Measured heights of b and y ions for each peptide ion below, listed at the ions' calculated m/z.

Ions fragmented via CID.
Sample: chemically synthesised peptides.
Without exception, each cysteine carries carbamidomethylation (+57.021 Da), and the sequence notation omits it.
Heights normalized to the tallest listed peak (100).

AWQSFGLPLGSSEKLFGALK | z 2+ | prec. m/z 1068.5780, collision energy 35
1990.04(1) b19
1879.03(1) y18
1876.96(1) b18
1805.92(1) b17
1750.97(5) y17
1748.90(2) b16
1663.94(3) y16
1601.83(3) b15
1516.87(15) y15
1488.75(1) b14
1459.85(5) y14
1360.65(1) b13
1346.77(100) y13
1249.72(2) y12
1231.61(1) b12
1144.58(1) b11
1136.63(13) y11
1079.61(3) y10
1057.55(1) b10
1033.06(1) y19^2
1000.53(2) b9
995.53(2) b19^2
992.58(4) y9
940.02(4) y18^2
938.98(1) b18^2
905.55(1) y8
903.46(1) b17^2
887.44(1) b8
875.99(9) y17^2
801.42(1) b15^2
790.39(7) b7
776.50(4) y7
730.43(1) y14^2
677.30(3) b6
673.89(5) y13^2
648.41(3) y6
625.36(1) y12^2
620.28(1) b5
568.82(1) y11^2
540.31(1) y10^2
535.32(3) y5
473.21(1) b4
388.26(3) y4
386.18(1) b3
331.23(1) y3

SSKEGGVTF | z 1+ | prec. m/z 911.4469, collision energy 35
824.41(2) y8
746.37(67) b8
737.38(32) y7
645.32(100) b7
609.29(32) y6
546.25(8) b6
489.23(6) b5
480.25(1) y5
432.21(22) b4
423.22(1) y4
366.20(2) y3
303.17(3) b3
267.13(4) y2

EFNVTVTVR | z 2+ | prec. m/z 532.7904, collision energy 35
935.53(2) y8
890.46(3) b8
791.39(1) b7
788.46(13) y7
674.42(41) y6
591.28(4) b5
575.35(100) y5
490.23(36) b4
474.30(26) y4
468.27(8) y8^2
394.73(1) y7^2
391.16(12) b3
375.24(21) y3
288.18(3) y5^2
277.12(4) b2
274.19(6) y2
175.12(7) y1

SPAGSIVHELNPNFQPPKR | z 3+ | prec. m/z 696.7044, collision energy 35
1591.79(2) b15
1575.84(1) y13
1476.77(1) y12
1463.73(1) b14
1339.71(1) y11
1316.66(1) b13
1210.67(3) y10
1202.62(1) b12
1105.56(51) b11
1097.59(8) y9
991.52(14) b10
983.54(39) y8
957.50(10) b18^2
916.99(71) y16^2
893.45(10) b17^2
888.48(25) y15^2
886.49(11) y7
878.44(13) b9
844.97(13) y14^2
844.92(13) b16^2
796.40(26) b15^2
788.42(56) y13^2
772.45(25) y6
749.39(6) b8
738.89(36) y12^2
732.37(12) b14^2
670.36(32) y11^2
658.83(26) b13^2
625.38(26) y5
612.34(26) b7
553.29(29) b11^2
549.30(9) y9^2
513.27(11) b6
497.32(100) y4
496.26(12) b10^2
492.27(87) y8^2
439.72(10) b9^2
400.27(7) y3
400.18(7) b5
386.73(4) y6^2
375.20(1) b8^2
313.19(5) y5^2
313.15(5) b4
303.21(3) y2
256.13(8) b3
249.16(4) y4^2
200.64(1) y3^2

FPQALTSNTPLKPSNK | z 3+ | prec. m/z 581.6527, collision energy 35
1370.76(1) y13
1299.73(1) y12
1298.71(1) b12
1186.64(1) y11
1170.62(2) b11
1085.59(1) y10
1057.53(1) b10
998.56(2) y9
960.48(4) b9
884.52(2) y8
859.43(7) b8
798.92(19) b15^2
798.44(19) y15^2
783.47(33) y7
749.91(84) y14^2
745.39(2) b7
741.90(26) b14^2
698.39(2) b13^2
686.42(100) y6
685.89(100) y13^2
658.36(4) b6
650.37(61) y12^2
593.82(30) y11^2
573.34(9) y5
557.31(14) b5
543.30(28) y10^2
445.24(24) y4
444.22(10) b4
442.76(5) y8^2
392.24(19) y7^2
373.19(6) b3
348.19(1) y3
287.17(1) y5^2
261.16(1) y2
245.13(9) b2
223.12(1) y4^2

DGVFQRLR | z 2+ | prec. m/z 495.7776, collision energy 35
875.52(1) y7
818.50(1) y6
816.44(3) b7
719.43(2) y5
703.35(5) b6
572.36(1) y4
547.25(1) b5
444.30(1) y3
438.26(100) y7^2
419.19(1) b4
409.75(1) y6^2
408.72(1) b7^2
360.22(2) y5^2
352.18(3) b6^2
288.20(2) y2
286.68(1) y4^2
272.12(2) b3
175.12(2) y1
173.06(1) b2

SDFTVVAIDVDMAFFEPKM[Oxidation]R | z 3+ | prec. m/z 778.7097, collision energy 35
1884.87(1) b17
1787.82(1) b16
1386.65(1) y11
1364.64(1) b13
1293.60(1) b12
1287.59(1) y10
1172.56(2) y9
1162.56(1) b11
1124.04(2) y19^2
1066.53(9) y18^2
1047.54(7) b10
1041.52(2) y8
1006.99(2) b18^2
993.00(41) y17^2
970.48(2) y7
948.47(8) b9
843.40(100) y14^2
833.44(8) b8
823.41(2) y6
807.89(84) y13^2
751.34(70) y12^2
720.36(16) b7
693.83(11) y11^2
676.34(6) y5
649.32(18) b6
644.30(10) y10^2
550.25(20) b5
547.30(4) y4
521.26(1) y8^2
451.18(8) b4
450.25(1) y3
412.21(1) y6^2
350.13(4) b3
322.15(1) y2
274.15(1) y4^2

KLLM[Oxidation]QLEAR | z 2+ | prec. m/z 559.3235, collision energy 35
989.54(59) y8
943.53(13) b8
876.46(77) y7
872.49(100) b7
763.38(42) y6
743.45(8) b6
630.36(4) b5
616.34(31) y5
502.31(7) b4
495.28(15) y8^2
488.28(14) y4
472.27(6) b8^2
438.73(18) y7^2
436.75(1) b7^2
382.19(6) y6^2
375.20(15) y3
372.23(1) b6^2
355.27(9) b3
308.67(1) y5^2
246.16(90) y2
242.19(9) b2
175.12(7) y1

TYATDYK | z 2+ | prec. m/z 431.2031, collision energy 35
760.35(2) y6
715.29(7) b6
597.29(100) y5
552.23(5) b5
526.25(9) y4
437.20(1) b4
425.20(4) y3
380.68(4) y6^2
336.16(6) b3
310.18(7) y2
299.15(3) y5^2
265.12(35) b2
147.11(4) y1

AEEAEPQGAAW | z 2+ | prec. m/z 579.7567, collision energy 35
958.43(2) y9
954.42(19) b10
883.38(9) b9
829.38(2) y8
812.34(3) b8
758.35(8) y7
755.32(5) b7
629.30(100) y6
627.26(2) b6
532.25(2) y5
530.21(68) b5
404.19(3) y4
401.17(6) b4
347.17(3) y3
330.13(4) b3
276.13(6) y2
205.10(11) y1
201.09(2) b2

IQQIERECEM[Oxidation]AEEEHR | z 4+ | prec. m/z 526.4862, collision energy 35
1404.62(1) b11
1057.51(1) b8
1046.42(1) y8
995.42(1) y15^2
931.39(1) y14^2
917.38(1) y7
897.48(1) b7
896.38(1) b14^2
867.36(1) y13^2
831.86(1) b13^2
810.82(3) y12^2
770.34(2) y6
768.44(1) b6
767.34(2) b12^2
746.30(1) y11^2
702.82(2) b11^2
699.31(2) y5
668.25(1) y10^2
667.30(3) b10^2
663.95(26) y15^3
643.61(1) b15^3
621.26(100) y14^3
612.34(1) b5
603.73(1) y9^2
578.58(22) y13^3
570.26(6) y4
540.88(7) y12^3
529.26(1) b8^2
497.87(5) y11^3
483.29(1) b4
459.19(1) y7^2
449.24(1) b7^2
445.84(1) y10^3
441.22(3) y3
402.82(1) y9^3
385.68(1) y6^2
384.72(1) b6^2
370.21(3) b3
350.16(1) y5^2
349.48(1) y8^3
312.18(2) y2
306.46(1) y7^3
285.64(1) y4^2
257.45(1) y6^3
242.15(13) b2
221.11(1) y3^2
175.12(1) y1
156.59(1) y2^2

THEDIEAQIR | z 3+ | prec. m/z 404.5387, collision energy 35
924.41(1) b8
796.35(3) b7
729.43(1) y6
725.31(26) b6
616.34(23) y5
596.27(55) b5
519.25(10) b9^2
487.30(97) y4
487.25(97) y8^2
483.18(19) b4
462.71(13) b8^2
422.73(1) y7^2
416.26(47) y3
398.68(1) b7^2
368.16(1) b3
365.22(1) y6^2
363.16(100) b6^2
308.67(22) y5^2
298.64(13) b5^2
288.20(25) y2
244.15(34) y4^2
242.10(1) b4^2
239.11(1) b2
208.63(4) y3^2
175.12(12) y1
144.61(1) y2^2
120.06(1) b2^2

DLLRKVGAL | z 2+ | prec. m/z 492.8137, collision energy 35
869.59(1) y8
853.53(3) b8
782.49(5) b7
756.51(11) y7
725.47(16) b6
643.42(10) y6
626.40(24) b5
498.30(3) b4
487.32(1) y5
435.30(100) y8^2
427.27(10) b8^2
391.75(3) b7^2
378.76(26) y7^2
363.24(8) b6^2
359.23(2) y4
342.20(1) b3
322.22(3) y6^2
260.16(2) y3
244.17(1) y5^2
229.12(10) b2
203.14(3) y2
132.10(1) y1